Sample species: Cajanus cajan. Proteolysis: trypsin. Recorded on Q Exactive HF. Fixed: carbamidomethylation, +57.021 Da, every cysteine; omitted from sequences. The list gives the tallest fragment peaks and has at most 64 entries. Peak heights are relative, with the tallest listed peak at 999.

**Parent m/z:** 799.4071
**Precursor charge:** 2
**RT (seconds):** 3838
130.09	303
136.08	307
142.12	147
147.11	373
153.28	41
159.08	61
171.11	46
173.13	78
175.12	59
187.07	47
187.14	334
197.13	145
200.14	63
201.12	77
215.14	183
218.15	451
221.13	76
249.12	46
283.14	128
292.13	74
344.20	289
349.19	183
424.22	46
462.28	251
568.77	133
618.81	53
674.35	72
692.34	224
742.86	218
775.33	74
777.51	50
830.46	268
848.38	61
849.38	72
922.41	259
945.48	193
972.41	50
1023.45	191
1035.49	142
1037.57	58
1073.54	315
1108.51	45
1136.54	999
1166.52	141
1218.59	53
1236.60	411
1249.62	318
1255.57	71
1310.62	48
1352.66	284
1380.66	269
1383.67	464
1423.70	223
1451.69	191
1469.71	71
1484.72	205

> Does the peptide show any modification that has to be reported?
No, none.

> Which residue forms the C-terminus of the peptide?
K, that is, lysine.

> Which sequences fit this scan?
ITFYQDRPDIMAK
Match confidence: high
Runners-up: -

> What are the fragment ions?
130.09 = y1-NH3; 136.08 = immonium Y; 147.11 = y1; 187.14 = a2; 197.13 = b2-H2O; 200.14 = y2-H2O; 201.12 = y2-NH3; 215.14 = b2; 218.15 = y2; 221.13 = int. TF-CO; 249.12 = int. TF; 292.13 = int. YQ; 344.20 = b3-H2O; 349.19 = y3; 462.28 = y4; 568.77 = b9²⁺; 618.81 = y10²⁺; 674.35 = y6; 692.34 = y11²⁺; 742.86 = y12²⁺; 830.46 = y7; 945.48 = y8; 1073.54 = y9; 1136.54 = b9; 1218.59 = y10-H2O; 1236.60 = y10; 1249.62 = b10; 1352.66 = a11; 1380.66 = b11; 1383.67 = y11; 1423.70 = a12; 1451.69 = b12; 1484.72 = y12

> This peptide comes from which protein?
Aminopeptidase N (KK1_011902, A0A151TF15), residues 189 to 201.

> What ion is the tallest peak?
The signal at m/z 1136.54 corresponds to b9, namely the first 9 residues (ITFYQDRPD), charge 1+.

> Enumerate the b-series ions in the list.
b2, b9, b10, b11 and b12.